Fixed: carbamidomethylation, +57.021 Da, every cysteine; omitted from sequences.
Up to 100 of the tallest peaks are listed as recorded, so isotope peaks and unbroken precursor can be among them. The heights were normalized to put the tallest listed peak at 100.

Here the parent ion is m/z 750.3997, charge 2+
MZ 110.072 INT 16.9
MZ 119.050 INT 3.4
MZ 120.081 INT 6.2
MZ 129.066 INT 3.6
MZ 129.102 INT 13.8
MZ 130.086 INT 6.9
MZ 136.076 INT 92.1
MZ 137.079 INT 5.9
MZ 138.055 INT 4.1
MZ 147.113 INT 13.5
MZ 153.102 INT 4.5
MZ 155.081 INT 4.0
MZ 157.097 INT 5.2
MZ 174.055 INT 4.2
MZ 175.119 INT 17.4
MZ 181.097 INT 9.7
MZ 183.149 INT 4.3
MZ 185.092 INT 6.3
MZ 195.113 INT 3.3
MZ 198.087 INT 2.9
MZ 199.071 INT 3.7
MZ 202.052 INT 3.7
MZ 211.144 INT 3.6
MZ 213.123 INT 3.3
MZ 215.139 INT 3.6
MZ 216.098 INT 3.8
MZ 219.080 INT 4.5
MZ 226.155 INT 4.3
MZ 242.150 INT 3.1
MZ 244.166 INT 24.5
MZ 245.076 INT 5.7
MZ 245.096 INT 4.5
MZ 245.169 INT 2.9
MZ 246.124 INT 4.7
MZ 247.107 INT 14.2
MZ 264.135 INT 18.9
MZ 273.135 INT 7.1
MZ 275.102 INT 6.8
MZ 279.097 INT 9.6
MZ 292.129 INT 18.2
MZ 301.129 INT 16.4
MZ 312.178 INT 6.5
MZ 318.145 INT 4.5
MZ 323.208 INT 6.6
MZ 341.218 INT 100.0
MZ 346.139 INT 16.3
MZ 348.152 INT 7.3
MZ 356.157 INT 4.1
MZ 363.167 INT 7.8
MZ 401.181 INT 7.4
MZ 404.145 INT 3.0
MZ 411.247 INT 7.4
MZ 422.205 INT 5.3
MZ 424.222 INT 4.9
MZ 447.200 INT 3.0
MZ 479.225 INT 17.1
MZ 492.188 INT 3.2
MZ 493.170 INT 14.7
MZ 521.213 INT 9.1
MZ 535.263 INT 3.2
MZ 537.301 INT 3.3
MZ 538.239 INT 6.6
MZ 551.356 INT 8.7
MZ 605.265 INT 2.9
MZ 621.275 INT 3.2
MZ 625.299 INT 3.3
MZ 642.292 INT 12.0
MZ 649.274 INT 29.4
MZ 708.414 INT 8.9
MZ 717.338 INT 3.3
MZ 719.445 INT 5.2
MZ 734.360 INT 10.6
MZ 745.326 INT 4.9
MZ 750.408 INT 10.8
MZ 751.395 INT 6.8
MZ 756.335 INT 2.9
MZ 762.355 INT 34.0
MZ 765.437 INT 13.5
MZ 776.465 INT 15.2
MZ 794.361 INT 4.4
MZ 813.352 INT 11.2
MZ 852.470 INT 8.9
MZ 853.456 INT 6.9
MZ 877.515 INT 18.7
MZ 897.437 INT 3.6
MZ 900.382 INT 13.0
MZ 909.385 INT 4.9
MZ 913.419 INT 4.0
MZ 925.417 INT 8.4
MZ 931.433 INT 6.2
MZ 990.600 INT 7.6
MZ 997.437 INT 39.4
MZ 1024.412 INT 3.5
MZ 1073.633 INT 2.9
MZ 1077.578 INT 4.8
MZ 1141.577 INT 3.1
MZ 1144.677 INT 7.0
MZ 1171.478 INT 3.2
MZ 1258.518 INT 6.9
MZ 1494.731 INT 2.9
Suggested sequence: QYAM[Oxidation]LTGPAPLPPK 99%
Modifications: oxidation on M4 | Molecular formula: C69H110N16O19S | Theoretical neutral mass: 1498.7854 Da | Mass error: -0.4 ppm | Intensity explained: 46% | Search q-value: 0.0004 | Precursor neutral mass: 1498.785 Da | Order not shown by the fragments: Q1-Y2, P8-A9, P10-L11
Fragment assignments: 129.102 -> y1-18; 130.086 -> y1-17; 136.076 -> Imm-Y; 137.079 -> Imm-Y M+1; 147.113 -> y1; 155.081 -> internal GP; 183.149 -> internal PL-28; 195.113 -> internal PP; 211.144 -> internal PL; 215.139 -> internal LT; 219.080 -> internal AM[Oxidation]; 226.155 -> y2-18; 244.166 -> y2; 245.169 -> y2 M+1; 264.135 -> a2; 275.102 -> b2-17; 292.129 -> b2; 323.208 -> y3-18; 341.218 -> y3; 346.139 -> b3-17; 363.167 -> b3; 492.188 -> b4-18; 493.170 -> b4-17; 551.356 -> y5; 719.445 -> y7; 776.465 -> y8; 877.515 -> y9; 931.433 -> b9-18; 990.600 -> y10; 1073.633 -> y11-64; 1141.577 -> b11-18; 1144.677 -> y12-64

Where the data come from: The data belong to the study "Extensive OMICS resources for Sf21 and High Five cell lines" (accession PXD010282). Species in the dataset: Spodoptera frugiperda and Trichoplusia ni. Sample conditions: strain: Sf21; material: cells; extract: tryptic peptides, high pH reversed-phase prefractionated; method: MaxQuant Andromeda peak list, HCD FTMS. The sample was digested using trypsin. Note that fragments of known charge are reported as if singly charged.